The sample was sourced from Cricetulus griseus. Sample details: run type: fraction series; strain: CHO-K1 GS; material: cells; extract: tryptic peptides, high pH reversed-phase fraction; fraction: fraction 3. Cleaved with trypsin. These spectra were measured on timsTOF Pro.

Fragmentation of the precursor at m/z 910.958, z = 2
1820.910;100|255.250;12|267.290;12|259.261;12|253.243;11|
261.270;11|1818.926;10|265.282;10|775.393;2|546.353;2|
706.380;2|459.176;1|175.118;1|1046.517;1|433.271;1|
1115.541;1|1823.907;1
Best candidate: [+304.2071]-QLC[+57.0215]PGADC[+57.0215]PMVIR, probability 90%
PTMs: a TMTpro tag on the N-terminus, carbamidomethylation on C3 and carbamidomethylation on C8
Formula: C70[13C]7H130N20[15N]2O22S3
Calculated mass: 1819.9068 Da
Matched intensity: 58%
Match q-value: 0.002
Labelled peaks:
1820.910;100 = precursor|255.250;12 = unassigned|267.290;12 = unassigned|259.261;12 = unassigned|253.243;11 = unassigned|
261.270;11 = unassigned|1818.926;10 = unassigned|265.282;10 = unassigned|775.393;2 = y6|546.353;2 = b2|
706.380;2 = b3|459.176;1 = unassigned|175.118;1 = y1|1046.517;1 = b7|433.271;1 = b1|
1115.541;1 = y10|1823.907;1 = unassigned